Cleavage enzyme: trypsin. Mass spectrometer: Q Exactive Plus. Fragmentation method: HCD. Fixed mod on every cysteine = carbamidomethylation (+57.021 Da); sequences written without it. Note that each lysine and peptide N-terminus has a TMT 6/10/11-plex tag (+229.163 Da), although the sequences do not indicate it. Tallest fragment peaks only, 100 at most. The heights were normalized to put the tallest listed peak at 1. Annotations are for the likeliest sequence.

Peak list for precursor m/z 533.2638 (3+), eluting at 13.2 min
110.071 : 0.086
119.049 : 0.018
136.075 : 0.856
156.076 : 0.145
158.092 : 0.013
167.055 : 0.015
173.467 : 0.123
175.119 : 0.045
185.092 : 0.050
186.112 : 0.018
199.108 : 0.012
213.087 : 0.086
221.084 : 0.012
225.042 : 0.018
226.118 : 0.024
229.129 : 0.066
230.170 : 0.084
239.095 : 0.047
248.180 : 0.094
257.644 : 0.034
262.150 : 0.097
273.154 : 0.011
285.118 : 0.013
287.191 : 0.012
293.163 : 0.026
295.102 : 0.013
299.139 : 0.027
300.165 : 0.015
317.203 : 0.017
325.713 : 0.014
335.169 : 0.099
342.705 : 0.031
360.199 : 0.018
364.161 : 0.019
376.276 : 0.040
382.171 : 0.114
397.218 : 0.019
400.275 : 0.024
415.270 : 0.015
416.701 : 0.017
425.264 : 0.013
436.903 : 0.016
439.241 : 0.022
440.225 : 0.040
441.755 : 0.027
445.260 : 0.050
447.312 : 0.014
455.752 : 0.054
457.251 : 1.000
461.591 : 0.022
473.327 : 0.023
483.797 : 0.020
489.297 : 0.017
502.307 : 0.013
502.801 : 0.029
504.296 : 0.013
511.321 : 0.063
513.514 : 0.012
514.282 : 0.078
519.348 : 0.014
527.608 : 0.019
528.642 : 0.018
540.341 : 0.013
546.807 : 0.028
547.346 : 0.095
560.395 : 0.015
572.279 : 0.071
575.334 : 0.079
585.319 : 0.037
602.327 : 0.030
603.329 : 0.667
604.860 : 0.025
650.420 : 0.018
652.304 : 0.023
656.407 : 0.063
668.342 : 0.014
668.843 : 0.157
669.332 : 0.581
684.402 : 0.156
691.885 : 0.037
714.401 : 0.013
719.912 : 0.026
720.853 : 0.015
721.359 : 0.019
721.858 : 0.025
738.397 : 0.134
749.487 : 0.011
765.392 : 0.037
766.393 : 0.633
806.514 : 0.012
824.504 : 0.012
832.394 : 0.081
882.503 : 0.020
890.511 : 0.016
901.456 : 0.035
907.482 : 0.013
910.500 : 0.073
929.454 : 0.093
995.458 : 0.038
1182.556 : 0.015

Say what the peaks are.
136.075 [Imm-Y]; 158.092 [y1-NH3]; 175.119 [y1]; 185.092 [int(PD-CO)]; 213.087 [int(PD)]; 226.118 [int(PQ)]; 229.129 [y4^2+]; 230.170 [cleaved tag]; 317.203 [b1]; 335.169 [y6^2+]; 360.199 [y3]; 416.701 [y7^2+]; 439.241 [y4-H2O]; 440.225 [y4-NH3]; 445.260 [b2]; 457.251 [y4]; 504.296 [a3]; 514.282 [b3-H2O]; 572.279 [y5]; 575.334 [a4]; 585.319 [b4-H2O]; 603.329 [b4]; 652.304 [y6-NH3]; 669.332 [y6]; 738.397 [a5]; 766.393 [b5]; 832.394 [y7]; 901.456 [a6]; 929.454 [b6]; 995.458 [y8]

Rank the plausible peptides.
SQSAYYPDPQGR [99%]

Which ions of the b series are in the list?
b1, b2, b4, b5 and b6.